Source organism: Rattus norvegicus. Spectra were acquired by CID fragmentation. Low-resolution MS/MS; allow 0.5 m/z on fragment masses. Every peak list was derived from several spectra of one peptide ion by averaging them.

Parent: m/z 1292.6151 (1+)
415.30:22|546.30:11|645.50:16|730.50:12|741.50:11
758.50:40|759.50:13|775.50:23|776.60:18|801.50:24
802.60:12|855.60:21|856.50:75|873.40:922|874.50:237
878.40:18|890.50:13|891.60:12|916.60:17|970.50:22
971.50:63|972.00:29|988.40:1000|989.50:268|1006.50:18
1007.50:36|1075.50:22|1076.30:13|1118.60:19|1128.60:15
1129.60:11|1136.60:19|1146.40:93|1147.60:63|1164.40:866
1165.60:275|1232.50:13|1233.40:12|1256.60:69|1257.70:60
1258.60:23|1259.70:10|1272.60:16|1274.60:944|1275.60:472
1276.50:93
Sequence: REEMVLDDSAK
How sure: very high, 99%
Bonds covered: 5 of 10; From protein: Sarcoplasmic/endoplasmic reticulum calcium ATPase 1 (Atp2a1, Q64578); Residues the ladder does not order: R1-E2, E3-D7
Fragment matches: 988.40 b8, 1274.60 prec-H2O, 873.40 b7, 874.50 b7 isotope, 1146.40 b10, 1147.60 b10 isotope, 1007.50 y9, 970.50 b8-H2O, 1075.50 b9, 1076.30 b9 isotope